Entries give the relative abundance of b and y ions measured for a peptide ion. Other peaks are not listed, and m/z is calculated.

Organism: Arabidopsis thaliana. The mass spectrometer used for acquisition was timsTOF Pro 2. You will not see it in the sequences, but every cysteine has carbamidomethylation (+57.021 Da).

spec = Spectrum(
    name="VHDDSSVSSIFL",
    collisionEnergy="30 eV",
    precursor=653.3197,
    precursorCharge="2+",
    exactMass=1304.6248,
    mass=[279.170, 641.253, 740.321, 827.353, 914.385, 1027.469],
    I=[63, 43, 73, 100, 83, 80],
    ann=["y2", "b6", "b7", "b8", "b9", "b10"]
)

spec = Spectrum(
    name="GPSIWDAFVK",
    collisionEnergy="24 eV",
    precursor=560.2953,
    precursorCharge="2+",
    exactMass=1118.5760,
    mass=[246.181, 464.287, 579.314, 765.393, 878.477, 965.509, 973.478],
    I=[72, 51, 100, 64, 75, 67, 46],
    ann=["y2", "y4", "y5", "y6", "y7", "y8", "b9"]
)

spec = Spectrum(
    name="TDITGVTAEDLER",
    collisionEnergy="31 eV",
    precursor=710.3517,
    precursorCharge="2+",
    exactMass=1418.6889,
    mass=[431.214, 488.235, 532.273, 661.315, 732.352, 759.388, 833.400, 932.468, 989.490, 1090.537],
    I=[46, 64, 63, 44, 69, 16, 100, 70, 33, 31],
    ann=["b4", "b5", "y4", "y5", "y6", "b8", "y7", "y8", "y9", "y10"]
)

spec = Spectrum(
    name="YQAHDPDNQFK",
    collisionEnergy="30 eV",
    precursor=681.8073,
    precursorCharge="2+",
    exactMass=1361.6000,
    mass=[500.225, 536.283, 615.252, 748.362, 827.332, 863.389, 1000.448, 1071.485, 1216.502],
    I=[60, 100, 67, 74, 28, 40, 35, 67, 43],
    ann=["b4", "y4", "b5", "y6", "b7", "y7", "y8", "y9", "b10"]
)

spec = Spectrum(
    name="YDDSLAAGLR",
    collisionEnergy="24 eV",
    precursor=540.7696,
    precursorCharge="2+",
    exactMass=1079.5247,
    mass=[487.299, 600.383, 665.278, 687.415, 802.442, 917.469],
    I=[100, 83, 94, 23, 34, 14],
    ann=["y5", "y6", "b6", "y7", "y8", "y9"]
)

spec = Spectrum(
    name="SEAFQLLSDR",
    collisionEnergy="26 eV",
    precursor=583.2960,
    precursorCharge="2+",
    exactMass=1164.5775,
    mass=[288.119, 377.178, 435.187, 490.262, 603.346, 731.405, 876.446, 878.473, 949.510, 1078.553],
    I=[58, 88, 51, 100, 55, 48, 44, 58, 63, 73],
    ann=["b3", "y3", "b4", "y4", "y5", "y6", "b8", "y7", "y8", "y9"]
)

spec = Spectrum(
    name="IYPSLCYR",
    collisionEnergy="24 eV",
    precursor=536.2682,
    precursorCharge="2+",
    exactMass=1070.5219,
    mass=[498.213, 611.297, 698.329, 795.382, 958.445],
    I=[34, 58, 25, 100, 71],
    ann=["y3", "y4", "y5", "y6", "y7"]
)

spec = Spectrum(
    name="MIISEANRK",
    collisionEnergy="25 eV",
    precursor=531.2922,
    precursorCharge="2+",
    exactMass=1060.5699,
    mass=[245.132, 358.216, 417.257, 488.294, 617.337, 704.369, 817.453, 930.537],
    I=[17, 84, 47, 100, 37, 63, 74, 37],
    ann=["b2", "b3", "y3", "y4", "y5", "y6", "y7", "y8"]
)

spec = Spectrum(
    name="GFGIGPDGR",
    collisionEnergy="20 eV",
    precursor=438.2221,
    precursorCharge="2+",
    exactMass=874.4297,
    mass=[432.224, 444.220, 501.242, 614.326, 671.347],
    I=[94, 75, 100, 73, 55],
    ann=["b5", "y4", "y5", "y6", "y7"]
)

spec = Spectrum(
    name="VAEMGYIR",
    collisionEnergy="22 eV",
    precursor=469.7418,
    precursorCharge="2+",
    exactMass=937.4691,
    mass=[288.203, 300.155, 431.196, 451.266, 488.217, 508.288, 639.328, 651.281, 764.365, 768.371, 839.408],
    I=[8, 15, 6, 14, 4, 36, 58, 3, 6, 100, 82],
    ann=["y2", "b3", "b4", "y3", "b5", "y4", "y5", "b6", "b7", "y6", "y7"]
)

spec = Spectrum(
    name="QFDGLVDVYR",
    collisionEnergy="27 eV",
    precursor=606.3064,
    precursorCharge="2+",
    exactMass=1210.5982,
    mass=[552.278, 651.346, 764.430, 821.452, 874.430, 936.479, 1083.547],
    I=[61, 49, 51, 33, 24, 100, 19],
    ann=["y4", "y5", "y6", "y7", "b8", "y8", "y9"]
)

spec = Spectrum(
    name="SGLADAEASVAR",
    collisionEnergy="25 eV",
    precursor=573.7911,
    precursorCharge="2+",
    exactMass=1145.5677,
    mass=[329.182, 444.209, 632.336, 644.289, 703.373, 818.400, 889.437, 1002.521],
    I=[84, 49, 73, 72, 100, 81, 61, 57],
    ann=["b4", "b5", "y6", "b7", "y7", "y8", "y9", "y10"]
)

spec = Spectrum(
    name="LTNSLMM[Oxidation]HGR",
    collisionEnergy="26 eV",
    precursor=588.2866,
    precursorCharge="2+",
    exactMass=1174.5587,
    mass=[416.214, 516.235, 647.275, 760.359, 847.391, 961.434],
    I=[100, 84, 30, 44, 37, 36],
    ann=["b4", "y4", "y5", "y6", "y7", "y8"]
)

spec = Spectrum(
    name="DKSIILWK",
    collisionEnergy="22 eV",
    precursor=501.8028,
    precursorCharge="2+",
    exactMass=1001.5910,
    mass=[244.129, 446.276, 559.360, 670.413, 672.444, 759.476, 856.493],
    I=[92, 60, 100, 69, 30, 41, 46],
    ann=["b2", "y3", "y4", "b6", "y5", "y6", "b7"]
)